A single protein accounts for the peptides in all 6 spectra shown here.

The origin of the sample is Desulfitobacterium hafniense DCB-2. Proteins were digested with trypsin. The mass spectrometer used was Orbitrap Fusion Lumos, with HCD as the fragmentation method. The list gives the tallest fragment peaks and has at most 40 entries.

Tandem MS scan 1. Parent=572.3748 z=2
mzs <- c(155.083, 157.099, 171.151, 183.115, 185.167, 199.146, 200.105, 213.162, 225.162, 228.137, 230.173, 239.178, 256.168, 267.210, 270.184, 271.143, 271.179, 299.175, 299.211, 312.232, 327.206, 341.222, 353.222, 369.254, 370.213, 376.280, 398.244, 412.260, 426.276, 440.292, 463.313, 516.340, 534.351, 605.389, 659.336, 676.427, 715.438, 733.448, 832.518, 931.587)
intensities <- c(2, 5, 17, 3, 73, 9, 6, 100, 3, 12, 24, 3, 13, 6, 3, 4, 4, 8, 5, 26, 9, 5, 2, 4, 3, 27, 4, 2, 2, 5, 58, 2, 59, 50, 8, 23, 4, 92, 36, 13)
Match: VIVVGAAASK[TMT6plex]
Chance of being right: 99%
Lower-ranked matches: n/a
Fragment ions:
* 376.28 = y_1+
* 463.31 = y_2+
* 534.35 = y_3+
* 605.39 = y_4+
* 676.43 = y_5+
* 733.45 = y_6+
* 832.52 = y_7+
* 931.59 = y_8+
* 213.16 = b_2+
* 312.23 = b_3+
* 516.34 = y_3-H2O+
* 715.44 = y_6-H2O+
* 185.17 = a_2+
* 157.10 = internal-VG
* 171.15 = internal-VV-CO
* 199.15 = internal-VV
* 200.11 = internal-GAA
* 228.14 = internal-VGA
* 256.17 = internal-VVG
* 271.14 = internal-GAAA
* 299.18 = internal-VGAA
* 327.21 = internal-VVGA
* 369.25 = internal-IVVG
* 230.17 = cleaved tag

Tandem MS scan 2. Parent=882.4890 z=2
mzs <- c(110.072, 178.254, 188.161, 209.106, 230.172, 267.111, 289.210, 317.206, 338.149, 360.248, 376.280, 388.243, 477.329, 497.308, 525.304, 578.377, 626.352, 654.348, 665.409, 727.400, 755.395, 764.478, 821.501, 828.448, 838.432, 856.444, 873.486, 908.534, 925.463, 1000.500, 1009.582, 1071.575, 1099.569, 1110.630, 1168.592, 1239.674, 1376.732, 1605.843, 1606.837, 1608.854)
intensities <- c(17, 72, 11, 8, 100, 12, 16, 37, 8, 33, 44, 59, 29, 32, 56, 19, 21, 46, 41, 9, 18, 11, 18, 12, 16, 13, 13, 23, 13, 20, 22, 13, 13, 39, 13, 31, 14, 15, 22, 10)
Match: [TMT6plex]-SAHETTSGVSTTK[TMT6plex]
Chance of being right: 99%
Lower-ranked matches: n/a
Fragment ions:
* 376.28 = y_1+
* 477.33 = y_2+
* 578.38 = y_3+
* 665.41 = y_4+
* 764.48 = y_5+
* 821.50 = y_6+
* 908.53 = y_7+
* 1009.58 = y_8+
* 1110.63 = y_9+
* 1239.67 = y_10+
* 1376.73 = y_11+
* 317.21 = b_1+
* 388.24 = b_2+
* 525.30 = b_3+
* 654.35 = b_4+
* 755.40 = b_5+
* 856.44 = b_6+
* 1000.50 = b_8+
* 1099.57 = b_9+
* 838.43 = b_6-H2O+
* 925.46 = b_7-H2O+
* 1168.59 = b_10-H2O+
* 289.21 = a_1+
* 360.25 = a_2+
* 497.31 = a_3+
* 626.35 = a_4+
* 727.40 = a_5+
* 828.45 = a_6+
* 1071.58 = a_9+
* 873.49 = precursor-H2O++
* 209.11 = internal-AH
* 267.11 = internal-HE
* 338.15 = internal-AHE
* 110.07 = immonium H
* 230.17 = cleaved tag

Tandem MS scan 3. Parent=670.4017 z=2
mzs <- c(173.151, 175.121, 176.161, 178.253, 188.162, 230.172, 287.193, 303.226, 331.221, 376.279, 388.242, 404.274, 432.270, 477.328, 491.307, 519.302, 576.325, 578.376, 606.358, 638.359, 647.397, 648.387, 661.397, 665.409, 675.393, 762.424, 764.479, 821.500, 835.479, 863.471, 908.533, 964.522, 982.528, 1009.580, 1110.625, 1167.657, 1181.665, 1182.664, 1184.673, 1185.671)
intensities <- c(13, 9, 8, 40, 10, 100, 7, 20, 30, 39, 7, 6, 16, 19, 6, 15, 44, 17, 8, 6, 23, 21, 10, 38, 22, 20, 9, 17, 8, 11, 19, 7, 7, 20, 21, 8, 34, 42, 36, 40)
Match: [TMT6plex]-TTSGVSTTK[TMT6plex]
Chance of being right: 99%
Lower-ranked matches: n/a
Fragment ions:
* 376.28 = y_1+
* 477.33 = y_2+
* 578.38 = y_3+
* 665.41 = y_4+
* 764.48 = y_5+
* 821.50 = y_6+
* 908.53 = y_7+
* 1009.58 = y_8+
* 331.22 = b_1+
* 432.27 = b_2+
* 519.30 = b_3+
* 576.33 = b_4+
* 675.39 = b_5+
* 762.42 = b_6+
* 863.47 = b_7+
* 964.52 = b_8+
* 647.40 = y_4-H2O+
* 648.39 = y_4-NH3+
* 303.23 = a_1+
* 404.27 = a_2+
* 491.31 = a_3+
* 835.48 = a_7+
* 661.40 = precursor-H2O++
* 230.17 = cleaved tag

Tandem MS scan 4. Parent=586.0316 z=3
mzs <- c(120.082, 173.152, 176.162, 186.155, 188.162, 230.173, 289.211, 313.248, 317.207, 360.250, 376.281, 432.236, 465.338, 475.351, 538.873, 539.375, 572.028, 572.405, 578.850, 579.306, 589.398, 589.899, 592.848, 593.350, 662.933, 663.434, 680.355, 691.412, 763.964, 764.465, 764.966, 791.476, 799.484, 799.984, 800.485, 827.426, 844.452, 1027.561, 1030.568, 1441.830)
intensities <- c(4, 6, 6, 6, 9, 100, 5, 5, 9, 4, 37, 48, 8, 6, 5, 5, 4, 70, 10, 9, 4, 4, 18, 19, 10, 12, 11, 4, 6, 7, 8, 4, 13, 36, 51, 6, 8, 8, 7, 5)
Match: [TMT6plex]-SDFTFK[TMT6plex]PVK[TMT6plex]
Chance of being right: 99%
Lower-ranked matches: n/a
Fragment ions:
* 376.28 = y_1+
* 475.35 = y_2+
* 572.41 = y_3+
* 465.34 = y_4++
* 538.87 = y_5++
* 589.40 = y_6++
* 662.93 = y_7++
* 317.21 = b_1+
* 432.24 = b_2+
* 579.31 = b_3+
* 680.36 = b_4+
* 827.43 = b_5+
* 592.85 = b_6++
* 289.21 = a_1+
* 120.08 = immonium F
* 230.17 = cleaved tag
* 539.38 = y_5++ isotope
* 589.90 = y_6++ isotope
* 593.35 = b_6++ isotope
* 663.43 = y_7++ isotope

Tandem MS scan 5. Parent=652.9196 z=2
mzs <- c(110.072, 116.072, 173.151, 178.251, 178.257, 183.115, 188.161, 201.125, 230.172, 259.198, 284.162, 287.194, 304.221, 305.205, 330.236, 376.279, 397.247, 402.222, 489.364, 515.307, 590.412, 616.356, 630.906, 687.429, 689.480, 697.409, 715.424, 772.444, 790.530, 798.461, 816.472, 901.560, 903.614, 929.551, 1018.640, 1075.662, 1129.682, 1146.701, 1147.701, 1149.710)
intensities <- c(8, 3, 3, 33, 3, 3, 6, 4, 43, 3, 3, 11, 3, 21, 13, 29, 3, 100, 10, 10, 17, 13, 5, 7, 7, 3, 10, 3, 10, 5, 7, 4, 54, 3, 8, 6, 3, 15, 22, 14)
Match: [TMT6plex]-GN[Deamidated]LTVTIK[TMT6plex]
Chance of being right: 99%
Lower-ranked matches: n/a
Fragment ions:
* 376.28 = y_1+
* 489.36 = y_2+
* 590.41 = y_3+
* 689.48 = y_4+
* 790.53 = y_5+
* 903.61 = y_6+
* 1018.64 = y_7+
* 287.19 = b_1+
* 402.22 = b_2+
* 515.31 = b_3+
* 616.36 = b_4+
* 715.42 = b_5+
* 816.47 = b_6+
* 929.55 = b_7+
* 697.41 = b_5-H2O+
* 798.46 = b_6-H2O+
* 259.20 = a_1+
* 687.43 = a_5+
* 901.56 = a_7+
* 183.12 = internal-TV-H2O
* 201.13 = internal-TV
* 230.17 = cleaved tag

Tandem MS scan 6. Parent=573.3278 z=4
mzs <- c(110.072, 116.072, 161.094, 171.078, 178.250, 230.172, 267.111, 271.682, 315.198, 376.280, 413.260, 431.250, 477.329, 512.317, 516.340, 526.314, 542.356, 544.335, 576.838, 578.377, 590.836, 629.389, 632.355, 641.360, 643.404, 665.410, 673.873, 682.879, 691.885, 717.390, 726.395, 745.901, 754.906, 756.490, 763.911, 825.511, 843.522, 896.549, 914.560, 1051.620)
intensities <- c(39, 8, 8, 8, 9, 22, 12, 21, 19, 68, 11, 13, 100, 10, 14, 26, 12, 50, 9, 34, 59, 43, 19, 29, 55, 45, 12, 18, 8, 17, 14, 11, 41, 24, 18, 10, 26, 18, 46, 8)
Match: [TMT6plex]-SGGIVISAHETTSGVSTTK[TMT6plex]
Chance of being right: 99%
Lower-ranked matches: n/a
Fragment ions:
* 376.28 = y_1+
* 477.33 = y_2+
* 578.38 = y_3+
* 665.41 = y_4+
* 431.25 = b_3+
* 544.34 = b_4+
* 643.40 = b_5+
* 756.49 = b_6+
* 843.52 = b_7+
* 914.56 = b_8+
* 1051.62 = b_9+
* 526.31 = b_9++
* 590.84 = b_10++
* 641.36 = b_11++
* 691.89 = b_12++
* 763.91 = b_14++
* 825.51 = b_7-H2O+
* 896.55 = b_8-H2O+
* 632.36 = b_11-H2O++
* 682.88 = b_12-H2O++
* 726.40 = b_13-H2O++
* 754.91 = b_14-H2O++
* 516.34 = a_4+
* 267.11 = internal-HE
* 110.07 = immonium H
* 230.17 = cleaved tag

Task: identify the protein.
Putative cell wall binding repeat 2-containing protein (Dhaf_4483, B8FWI6).

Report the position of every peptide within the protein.
VIVVGAAASK (108-117), SGGIVISAHETTSGVSTTK (475-493), SAHETTSGVSTTK (481-493), TTSGVSTTK (485-493), SDFTFKPVK (505-513), GNLTVTIK (982-989).

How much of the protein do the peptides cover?
Together they cover 46 out of 1135 residues (4%).